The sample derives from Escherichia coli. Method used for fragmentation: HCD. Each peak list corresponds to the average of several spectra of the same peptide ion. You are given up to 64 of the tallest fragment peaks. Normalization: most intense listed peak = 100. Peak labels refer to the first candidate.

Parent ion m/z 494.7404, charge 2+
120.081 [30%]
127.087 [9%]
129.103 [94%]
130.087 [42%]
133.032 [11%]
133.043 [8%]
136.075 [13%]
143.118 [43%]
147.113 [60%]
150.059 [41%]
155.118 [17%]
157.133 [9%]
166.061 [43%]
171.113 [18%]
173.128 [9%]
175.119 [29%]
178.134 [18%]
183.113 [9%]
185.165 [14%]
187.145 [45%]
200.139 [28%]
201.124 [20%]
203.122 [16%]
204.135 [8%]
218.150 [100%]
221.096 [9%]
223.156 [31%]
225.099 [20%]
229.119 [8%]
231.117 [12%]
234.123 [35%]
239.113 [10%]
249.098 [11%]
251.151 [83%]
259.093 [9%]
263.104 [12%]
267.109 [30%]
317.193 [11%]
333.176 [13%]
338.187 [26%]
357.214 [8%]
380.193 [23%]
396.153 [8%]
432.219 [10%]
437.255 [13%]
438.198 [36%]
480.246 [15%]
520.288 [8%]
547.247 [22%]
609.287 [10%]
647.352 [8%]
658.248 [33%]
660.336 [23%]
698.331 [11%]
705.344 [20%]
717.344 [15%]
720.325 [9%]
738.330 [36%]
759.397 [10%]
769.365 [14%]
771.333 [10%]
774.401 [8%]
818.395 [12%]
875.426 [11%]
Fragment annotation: 147.113 [y1] | 218.150 [y2] | 333.176 [y3] | 480.246 [y4] | 609.287 [y5] | 738.330 [y6] | 438.198 [y7^2] | 251.151 [b2] | 380.193 [b3] | 771.333 [b6] | 129.103 [y1-18] | 130.087 [y1-17] | 200.139 [y2-18] | 201.124 [y2-17] | 720.325 [y6-18] | 223.156 [a2] | 396.153 [internal HEE] | 120.081 [Imm-F]
Plausible peptides:
1. LHEEFDAK (99%)
Chemical formula: C44H65N11O15
Calculated mass: 987.4662 Da
Share of listed intensity explained: 45%
Backbone bonds with an ion: 7 of 7
Source protein: Lysine--tRNA ligase, heat inducible (lysU, P0A8N5)
Location: 49-56